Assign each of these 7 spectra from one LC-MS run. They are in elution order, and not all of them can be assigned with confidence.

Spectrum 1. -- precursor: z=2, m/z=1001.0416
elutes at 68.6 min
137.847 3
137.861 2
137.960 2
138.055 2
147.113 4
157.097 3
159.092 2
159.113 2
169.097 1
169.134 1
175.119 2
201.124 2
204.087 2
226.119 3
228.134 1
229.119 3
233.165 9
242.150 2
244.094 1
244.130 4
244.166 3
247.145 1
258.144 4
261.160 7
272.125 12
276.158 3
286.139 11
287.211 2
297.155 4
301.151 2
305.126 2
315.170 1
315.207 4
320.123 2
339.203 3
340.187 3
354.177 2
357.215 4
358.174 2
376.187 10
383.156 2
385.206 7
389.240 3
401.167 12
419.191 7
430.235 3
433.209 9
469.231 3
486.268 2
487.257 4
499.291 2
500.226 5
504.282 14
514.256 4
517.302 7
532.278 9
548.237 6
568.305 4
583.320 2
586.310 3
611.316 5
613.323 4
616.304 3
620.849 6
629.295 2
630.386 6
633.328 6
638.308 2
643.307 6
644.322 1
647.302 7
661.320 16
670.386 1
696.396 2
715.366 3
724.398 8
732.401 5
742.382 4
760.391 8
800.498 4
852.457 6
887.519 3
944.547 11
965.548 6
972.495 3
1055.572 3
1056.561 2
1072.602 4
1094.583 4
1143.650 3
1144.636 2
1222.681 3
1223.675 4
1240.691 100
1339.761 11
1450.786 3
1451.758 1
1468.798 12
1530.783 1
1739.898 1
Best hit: FLDGVEVPAQGSGLIQIEK via the M+1 peak - confident
Interpreted peaks: 147.113 [y1]; 276.158 [y2]; 389.240 [y3]; 517.302 [y4]; 630.386 [y5]; 800.498 [y7]; 887.519 [y8]; 944.547 [y9]; 1072.602 [y10]; 1143.650 [y11]; 1240.691 [y12]; 620.849 [y12++]; 1339.761 [y13]; 670.386 [y13++]; 1468.798 [y14]; 261.160 [b2]; 376.187 [b3]; 433.209 [b4]; 532.278 [b5]; 661.320 [b6]; 760.391 [b7]; 258.144 [y2-H2O]; 499.291 [y4-H2O]; 1055.572 [y10-NH3]; 1222.681 [y12-H2O]; 1223.675 [y12-NH3]; 1450.786 [y14-H2O]; 358.174 [b3-H2O]; 643.307 [b6-H2O]; 742.382 [b7-H2O]; 233.165 [a2]; 504.282 [a5]; 633.328 [a6]; 157.097 [internal GV]; 169.097 [internal PA]; 201.124 [internal LD-CO]; 229.119 [internal LD]; 242.150 [internal IQ]; 272.125 [internal DGV]; 286.139 [internal LDG]; 297.155 [internal PAQ]; 354.177 [internal PAQG]; 385.206 [internal LDGV]; 401.167 [internal DGVE]

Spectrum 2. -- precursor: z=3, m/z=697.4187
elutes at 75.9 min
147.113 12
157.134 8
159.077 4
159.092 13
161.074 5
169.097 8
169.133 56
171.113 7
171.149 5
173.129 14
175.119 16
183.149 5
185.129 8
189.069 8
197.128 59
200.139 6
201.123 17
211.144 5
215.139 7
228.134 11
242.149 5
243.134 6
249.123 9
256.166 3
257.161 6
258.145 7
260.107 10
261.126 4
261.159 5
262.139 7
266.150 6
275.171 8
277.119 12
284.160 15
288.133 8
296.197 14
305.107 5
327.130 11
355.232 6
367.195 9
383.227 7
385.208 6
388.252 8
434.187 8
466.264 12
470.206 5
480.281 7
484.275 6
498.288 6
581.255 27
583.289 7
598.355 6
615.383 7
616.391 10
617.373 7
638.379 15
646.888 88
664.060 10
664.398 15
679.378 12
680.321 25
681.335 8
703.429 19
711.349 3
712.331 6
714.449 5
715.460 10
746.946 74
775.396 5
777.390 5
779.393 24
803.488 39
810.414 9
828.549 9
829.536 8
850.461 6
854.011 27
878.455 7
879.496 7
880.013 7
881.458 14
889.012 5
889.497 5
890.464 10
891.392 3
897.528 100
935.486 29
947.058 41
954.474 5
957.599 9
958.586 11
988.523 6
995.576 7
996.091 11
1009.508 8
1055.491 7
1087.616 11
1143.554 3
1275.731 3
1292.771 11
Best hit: VPVSTISIPPLGEILELRR via the M+1 peak - confident
Interpreted peaks: 175.119 [y1]; 598.355 [y10++]; 1292.771 [y11]; 646.888 [y11++]; 703.429 [y12++]; 746.946 [y13++]; 803.488 [y14++]; 854.011 [y15++]; 897.528 [y16++]; 947.058 [y17++]; 664.060 [y18+++]; 197.128 [b2]; 296.197 [b3]; 383.227 [b4]; 484.275 [b5]; 1275.731 [y11-NH3]; 638.379 [y11-NH3++]; 889.012 [y16-NH3++]; 466.264 [b5-H2O]; 169.133 [a2]; 355.232 [a4]; 171.113 [internal LG]; 173.129 [internal IS-CO]; 183.149 [internal IP-CO]; 201.123 [internal IS]; 211.144 [internal IP]; 215.139 [internal TI]; 243.134 [internal EI]; 266.150 [internal PVS-H2O]; 284.160 [internal PVS]; 385.208 [internal PVST]; 498.288 [internal PVSTI]; 664.398 [y18+++ isotope]

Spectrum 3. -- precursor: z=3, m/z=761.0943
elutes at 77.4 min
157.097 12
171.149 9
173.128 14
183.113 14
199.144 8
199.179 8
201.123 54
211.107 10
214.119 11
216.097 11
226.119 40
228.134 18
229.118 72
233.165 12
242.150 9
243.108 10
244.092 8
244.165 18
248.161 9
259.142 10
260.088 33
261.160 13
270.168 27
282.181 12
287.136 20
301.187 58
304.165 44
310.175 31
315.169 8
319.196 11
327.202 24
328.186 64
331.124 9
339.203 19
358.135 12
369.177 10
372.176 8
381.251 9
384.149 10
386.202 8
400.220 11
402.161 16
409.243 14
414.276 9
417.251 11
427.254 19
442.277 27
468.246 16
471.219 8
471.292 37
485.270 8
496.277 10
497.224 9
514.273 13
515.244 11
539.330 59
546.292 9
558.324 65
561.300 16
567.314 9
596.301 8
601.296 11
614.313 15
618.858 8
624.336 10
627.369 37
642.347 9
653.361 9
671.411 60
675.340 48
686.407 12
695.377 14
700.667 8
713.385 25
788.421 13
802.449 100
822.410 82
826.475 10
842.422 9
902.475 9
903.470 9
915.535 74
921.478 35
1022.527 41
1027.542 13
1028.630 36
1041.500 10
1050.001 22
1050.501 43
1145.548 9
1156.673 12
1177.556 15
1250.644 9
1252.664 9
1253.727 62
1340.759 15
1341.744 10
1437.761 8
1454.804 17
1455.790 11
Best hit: EVIVSGGAINSPQLLMLSGIGPK via the M+1 peak - leaning; else EVVISGGAINSPQLLMLSGIGPK via the M+1 peak - doubtful
Interpreted peaks for the leading candidate: 244.165 [y2]; 301.187 [y3]; 414.276 [y4]; 471.292 [y5]; 558.324 [y6]; 671.411 [y7]; 802.449 [y8]; 915.535 [y9]; 1028.630 [y10]; 1156.673 [y11]; 1253.727 [y12]; 627.369 [y12++]; 1340.759 [y13]; 1454.804 [y14]; 229.118 [b2]; 642.347 [b7]; 713.385 [b8]; 826.475 [b9]; 1027.542 [b11]; 1252.664 [b13]; 327.202 [y7-H2O++]; 618.858 [y12-NH3++]; 1437.761 [y14-NH3]; 211.107 [b2-H2O]; 567.314 [b6-H2O]; 624.336 [b7-H2O]; 695.377 [b8-H2O]; 201.123 [a2]; 226.119 [internal PQ]; 228.134 [internal IN]; 242.150 [internal QL]; 315.169 [internal INS]; 339.203 [internal PQL]; 386.202 [internal AINS]

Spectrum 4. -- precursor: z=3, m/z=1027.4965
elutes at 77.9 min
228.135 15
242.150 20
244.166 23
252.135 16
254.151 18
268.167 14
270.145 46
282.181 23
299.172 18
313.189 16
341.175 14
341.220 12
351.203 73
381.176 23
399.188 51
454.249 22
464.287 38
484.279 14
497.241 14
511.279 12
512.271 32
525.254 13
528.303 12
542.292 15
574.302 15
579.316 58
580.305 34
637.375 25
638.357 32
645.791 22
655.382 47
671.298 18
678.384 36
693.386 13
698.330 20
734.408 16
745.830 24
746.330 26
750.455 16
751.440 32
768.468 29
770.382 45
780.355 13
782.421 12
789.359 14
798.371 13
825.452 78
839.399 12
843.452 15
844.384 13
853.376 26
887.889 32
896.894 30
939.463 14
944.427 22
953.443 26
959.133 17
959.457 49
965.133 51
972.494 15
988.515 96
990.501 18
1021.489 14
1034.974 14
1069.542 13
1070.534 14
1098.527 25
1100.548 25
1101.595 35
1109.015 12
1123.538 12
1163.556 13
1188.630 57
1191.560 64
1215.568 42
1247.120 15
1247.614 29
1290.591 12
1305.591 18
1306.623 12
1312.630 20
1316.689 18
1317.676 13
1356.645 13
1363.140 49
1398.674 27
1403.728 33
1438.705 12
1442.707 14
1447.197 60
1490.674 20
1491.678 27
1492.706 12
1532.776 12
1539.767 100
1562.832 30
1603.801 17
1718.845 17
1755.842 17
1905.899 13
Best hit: SVPATELGEGPHWDAESQSLYFVDIFGK via the M+1 peak - confident
Interpreted peaks: 351.203 [y3]; 464.287 [y4]; 579.316 [y5]; 678.384 [y6]; 825.452 [y7]; 988.515 [y8]; 1101.595 [y9]; 1188.630 [y10]; 1316.689 [y11]; 1403.728 [y12]; 1532.776 [y13]; 1603.801 [y14]; 1718.845 [y15]; 1021.489 [y17++]; 1098.527 [y19++]; 1191.560 [y21++]; 1312.630 [y23++]; 1363.140 [y24++]; 1398.674 [y25++]; 1447.197 [y26++]; 965.133 [y26+++]; 542.292 [y9-H2O++]; 1356.645 [b25-NH3++]; 252.135 [internal PAT-H2O]; 268.167 [internal VPA]; 270.145 [internal PAT]; 399.188 [internal PATE]; 512.271 [internal PATEL]

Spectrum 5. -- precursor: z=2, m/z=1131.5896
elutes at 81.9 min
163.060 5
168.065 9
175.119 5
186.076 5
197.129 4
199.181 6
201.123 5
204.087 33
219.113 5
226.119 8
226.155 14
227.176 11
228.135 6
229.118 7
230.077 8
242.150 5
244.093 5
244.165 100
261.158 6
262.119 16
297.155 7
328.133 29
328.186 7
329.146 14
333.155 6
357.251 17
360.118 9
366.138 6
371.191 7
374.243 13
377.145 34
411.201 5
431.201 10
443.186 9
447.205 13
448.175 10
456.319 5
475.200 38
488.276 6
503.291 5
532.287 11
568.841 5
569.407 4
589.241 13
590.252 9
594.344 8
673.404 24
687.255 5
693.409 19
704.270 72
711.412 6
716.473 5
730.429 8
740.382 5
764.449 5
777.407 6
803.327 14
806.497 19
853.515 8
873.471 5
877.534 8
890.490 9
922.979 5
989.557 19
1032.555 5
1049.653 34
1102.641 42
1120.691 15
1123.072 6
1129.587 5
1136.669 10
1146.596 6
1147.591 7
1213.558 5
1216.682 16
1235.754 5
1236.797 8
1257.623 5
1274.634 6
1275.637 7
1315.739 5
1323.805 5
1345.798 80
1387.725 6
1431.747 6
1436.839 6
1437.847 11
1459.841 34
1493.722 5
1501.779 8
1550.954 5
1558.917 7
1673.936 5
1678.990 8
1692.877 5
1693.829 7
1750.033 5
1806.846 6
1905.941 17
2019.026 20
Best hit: C[Pyro-carbamidomethyl]LAFNDVNPQAPVHFLVIPK - leaning
Interpreted peaks: 244.165 [y2]; 357.251 [y3]; 456.319 [y4]; 569.407 [y5]; 716.473 [y6]; 1049.653 [y9]; 1120.691 [y10]; 1345.798 [y12]; 673.404 [y12++]; 1459.841 [y13]; 730.429 [y13++]; 1558.917 [y14]; 1673.936 [y15]; 328.133 [b3]; 475.200 [b4]; 589.241 [b5]; 704.270 [b6]; 803.327 [b7]; 1806.846 [b16]; 1905.941 [b17]; 2019.026 [b18]; 226.155 [y2-H2O]; 687.255 [b6-NH3]; 447.205 [a4]; 1123.072 [precursor-NH3++]; 197.129 [internal PV]; 219.113 [internal AF]; 226.119 [internal PQ]; 230.077 [internal ND]; 261.158 [internal FL]; 262.119 [internal FN]; 297.155 [internal PQA]; 329.146 [internal NDV]; 333.155 [internal AFN]; 377.145 [internal FND]; 411.201 [internal NPQA]; 443.186 [internal NDVN]; 594.344 [internal PVHFL]; 693.409 [internal PVHFLV]

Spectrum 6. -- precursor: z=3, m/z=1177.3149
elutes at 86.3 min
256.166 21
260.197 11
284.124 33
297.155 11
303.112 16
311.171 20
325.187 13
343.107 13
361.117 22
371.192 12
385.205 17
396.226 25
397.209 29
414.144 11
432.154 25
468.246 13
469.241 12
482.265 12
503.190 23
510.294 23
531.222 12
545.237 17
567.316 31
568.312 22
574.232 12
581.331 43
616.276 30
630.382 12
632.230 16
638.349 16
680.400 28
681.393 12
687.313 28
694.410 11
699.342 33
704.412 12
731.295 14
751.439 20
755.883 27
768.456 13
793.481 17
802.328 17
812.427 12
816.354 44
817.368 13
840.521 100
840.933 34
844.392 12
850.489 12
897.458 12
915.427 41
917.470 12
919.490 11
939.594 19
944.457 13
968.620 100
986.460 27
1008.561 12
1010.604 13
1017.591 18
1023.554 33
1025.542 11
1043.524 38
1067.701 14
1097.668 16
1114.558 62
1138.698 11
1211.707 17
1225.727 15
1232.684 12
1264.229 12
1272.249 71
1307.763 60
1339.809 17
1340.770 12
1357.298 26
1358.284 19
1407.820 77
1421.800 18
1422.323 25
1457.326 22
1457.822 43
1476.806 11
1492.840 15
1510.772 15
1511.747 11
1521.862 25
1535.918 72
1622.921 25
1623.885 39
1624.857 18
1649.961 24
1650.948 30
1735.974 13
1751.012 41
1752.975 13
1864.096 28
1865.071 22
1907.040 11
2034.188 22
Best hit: ALAEC[Carbamidomethyl]AAEVAPDALIGIITNPVNSAVPIAAEVLKK via the M+1 peak - confident
Interpreted peaks: 968.620 [y9]; 1067.701 [y10]; 1138.698 [y11]; 1339.809 [y13]; 1535.918 [y15]; 768.456 [y15++]; 1649.961 [y16]; 1751.012 [y17]; 1864.096 [y18]; 2034.188 [y20]; 1017.591 [y20++]; 1272.249 [y25++]; 1307.763 [y26++]; 1357.298 [y27++]; 1421.800 [y28++]; 1457.326 [y29++]; 1492.840 [y30++]; 256.166 [b3]; 385.205 [b4]; 545.237 [b5]; 616.276 [b6]; 687.313 [b7]; 816.354 [b8]; 915.427 [b9]; 986.460 [b10]; 284.124 [internal APD]; 303.112 [internal C[Carbamidomethyl]AA]; 311.171 [internal NPV]; 343.107 [internal AEC[Carbamidomethyl]-H2O]; 361.117 [internal AEC[Carbamidomethyl]]; 371.192 [internal AAEV]; 397.209 [internal EVAP]; 432.154 [internal AEC[Carbamidomethyl]A]; 469.241 [internal PVNSA]; 482.265 [internal PIAAE]; 510.294 [internal PDALI]; 567.316 [internal PDALIG]; 568.312 [internal PVNSAV]; 581.331 [internal PIAAEV]; 1457.822 [y29++ isotope]

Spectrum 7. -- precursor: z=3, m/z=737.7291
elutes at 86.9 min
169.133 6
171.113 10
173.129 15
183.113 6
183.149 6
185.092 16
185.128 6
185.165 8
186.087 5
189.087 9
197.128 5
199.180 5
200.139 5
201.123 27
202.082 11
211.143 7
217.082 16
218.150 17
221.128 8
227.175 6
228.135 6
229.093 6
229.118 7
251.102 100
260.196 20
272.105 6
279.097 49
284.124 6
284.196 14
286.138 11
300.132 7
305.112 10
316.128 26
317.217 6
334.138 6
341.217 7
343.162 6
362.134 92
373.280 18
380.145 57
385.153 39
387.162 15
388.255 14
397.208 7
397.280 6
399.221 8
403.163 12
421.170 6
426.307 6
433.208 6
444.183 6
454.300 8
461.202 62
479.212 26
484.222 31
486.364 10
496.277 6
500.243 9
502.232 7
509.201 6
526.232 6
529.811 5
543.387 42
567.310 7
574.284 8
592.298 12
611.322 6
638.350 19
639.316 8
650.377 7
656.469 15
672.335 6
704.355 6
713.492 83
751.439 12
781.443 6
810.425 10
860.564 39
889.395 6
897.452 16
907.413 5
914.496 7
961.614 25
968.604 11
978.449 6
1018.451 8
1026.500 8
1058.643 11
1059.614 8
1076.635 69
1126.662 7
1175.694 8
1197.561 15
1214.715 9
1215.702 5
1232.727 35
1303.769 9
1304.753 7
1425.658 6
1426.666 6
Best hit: DYTVISNNAGVDTFGLGLLLK via the M+1 peak - confident
Interpreted peaks: 260.196 [y2]; 373.280 [y3]; 486.364 [y4]; 543.387 [y5]; 656.469 [y6]; 713.492 [y7]; 860.564 [y8]; 961.614 [y9]; 1076.635 [y10]; 1175.694 [y11]; 1232.727 [y12]; 1303.769 [y13]; 279.097 [b2]; 380.145 [b3]; 479.212 [b4]; 592.298 [b5]; 907.413 [b8]; 978.449 [b9]; 1059.614 [y10-NH3]; 529.811 [y10-H2O++]; 1214.715 [y12-H2O]; 1215.702 [y12-NH3]; 362.134 [b3-H2O]; 461.202 [b4-H2O]; 574.284 [b5-H2O]; 889.395 [b8-H2O]; 1018.451 [b10-NH3]; 251.102 [a2]; 171.113 [internal GL]; 173.129 [internal TV-CO]; 183.113 [internal TV-H2O]; 186.087 [internal NA]; 189.087 [internal DT-CO]; 199.180 [internal LL-CO]; 201.123 [internal TV]; 202.082 [internal SN]; 217.082 [internal DT]; 227.175 [internal LL]; 228.135 [internal AGV]; 229.093 [internal NN]; 284.196 [internal LGL]; 300.132 [internal NNA]; 341.217 [internal GLGL]; 343.162 [internal AGVD]; 387.162 [internal SNNA]; 397.280 [internal LGLL]; 421.170 [internal DTFG]

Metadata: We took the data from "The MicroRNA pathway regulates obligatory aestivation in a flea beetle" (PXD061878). Origin (species): Psylliodes chrysocephalus. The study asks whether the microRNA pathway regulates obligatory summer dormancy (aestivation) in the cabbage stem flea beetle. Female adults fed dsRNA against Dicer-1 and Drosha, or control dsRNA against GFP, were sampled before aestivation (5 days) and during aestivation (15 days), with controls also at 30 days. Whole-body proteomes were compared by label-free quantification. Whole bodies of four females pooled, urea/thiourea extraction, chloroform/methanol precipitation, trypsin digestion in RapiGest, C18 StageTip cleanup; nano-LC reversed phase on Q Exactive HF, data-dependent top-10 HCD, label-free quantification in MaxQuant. Recorded for this sample: material: whole body, adult females (pool of 4). Digestion was done with trypsin. Fragmentation | HCD.